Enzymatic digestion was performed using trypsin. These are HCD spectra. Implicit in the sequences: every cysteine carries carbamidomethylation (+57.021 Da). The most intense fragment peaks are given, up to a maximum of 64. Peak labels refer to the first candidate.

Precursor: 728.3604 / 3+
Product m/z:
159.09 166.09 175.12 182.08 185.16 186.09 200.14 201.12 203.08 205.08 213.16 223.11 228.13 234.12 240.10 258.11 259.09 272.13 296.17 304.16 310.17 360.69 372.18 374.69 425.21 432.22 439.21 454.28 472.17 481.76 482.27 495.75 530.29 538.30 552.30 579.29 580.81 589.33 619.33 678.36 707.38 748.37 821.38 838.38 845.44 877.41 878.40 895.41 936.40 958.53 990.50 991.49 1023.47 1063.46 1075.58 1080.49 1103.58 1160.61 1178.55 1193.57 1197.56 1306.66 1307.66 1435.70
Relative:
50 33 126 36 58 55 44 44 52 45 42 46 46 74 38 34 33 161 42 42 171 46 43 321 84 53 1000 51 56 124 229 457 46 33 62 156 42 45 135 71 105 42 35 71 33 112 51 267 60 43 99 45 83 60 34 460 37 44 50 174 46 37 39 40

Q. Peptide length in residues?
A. Number of residues: 18.

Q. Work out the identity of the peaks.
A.
175.12 → y1+
186.09 → int(GQ)
240.10 → int(QE-H2O)
258.11 → int(QE)
259.09 → int(EE)
272.13 → b2+
304.16 → y2+
310.17 → b5++
372.18 → int(EEL)
374.69 → b6++
432.22 → y3+
439.21 → b7++
454.28 → a4+
482.27 → b4+
495.75 → b8++
552.30 → b9++
579.29 → y4+
580.81 → b10++
619.33 → b5+
678.36 → y5+
748.37 → b6+
838.38 → y6+
877.41 → b7+
895.41 → y7+
990.50 → b8+
1023.47 → y8+
1063.46 → y9-NH3+
1075.58 → a9+
1080.49 → y9+
1103.58 → b9+
1160.61 → b10+
1193.57 → y10+
1306.66 → y11+
1307.66 → y11+ 13C
1435.70 → y12+

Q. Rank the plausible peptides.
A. RDPLHEELLGQGCVFQER
Confidence in the match: confident

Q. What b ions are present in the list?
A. b2, b4, b5, b6, b7, b8, b9 and b10.

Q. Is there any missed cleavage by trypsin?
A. It contains 1, located after R1.

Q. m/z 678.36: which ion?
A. Peak m/z 678.36 -> y5+: the last 5 residues (VFQER), charge 1+.

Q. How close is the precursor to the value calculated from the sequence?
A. From the calculated m/z, 728.3603, an error of +0.2 ppm follows.